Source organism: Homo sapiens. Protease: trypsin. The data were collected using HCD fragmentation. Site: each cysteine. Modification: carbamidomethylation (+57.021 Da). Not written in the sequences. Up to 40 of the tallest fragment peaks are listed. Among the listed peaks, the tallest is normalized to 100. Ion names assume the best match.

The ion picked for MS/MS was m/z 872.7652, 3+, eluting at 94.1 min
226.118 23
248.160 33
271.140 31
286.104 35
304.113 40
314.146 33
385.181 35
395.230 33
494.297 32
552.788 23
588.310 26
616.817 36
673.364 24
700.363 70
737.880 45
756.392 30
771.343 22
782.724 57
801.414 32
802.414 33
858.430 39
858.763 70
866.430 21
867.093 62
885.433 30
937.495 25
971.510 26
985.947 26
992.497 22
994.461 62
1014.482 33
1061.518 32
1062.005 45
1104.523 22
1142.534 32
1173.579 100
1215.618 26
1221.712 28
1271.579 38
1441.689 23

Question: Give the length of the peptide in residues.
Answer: It has 22 residues.

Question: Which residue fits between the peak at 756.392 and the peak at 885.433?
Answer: The gap equals 129.041 and corresponds to glutamate (E), which has a residue mass of 129.043.

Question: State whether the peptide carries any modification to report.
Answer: Yes: carbamylation on the N-terminus.

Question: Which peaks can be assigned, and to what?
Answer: y2 (248.160), y3 (395.230), y4 (494.297), y6 (756.392), y7 (885.433), y8 (1014.482), y9 (1142.534), y10 (1271.579), y12 (1441.689), y17 2+ (992.497), y20 2+ (1173.579), y20 3+ (782.724), b2 (271.140), b9 2+ (552.788), b10 2+ (588.310), b11 2+ (616.817), b12 2+ (673.364), b13 2+ (737.880), b15 2+ (866.430), b18 2+ (1062.005), b11-NH3 (1215.618), precursor-NH3 3+ (867.093), int(PQ) (226.118)

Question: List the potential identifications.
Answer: [+43.0058]-NLPQHRFPAAGLEQEEFDVFTK (99%)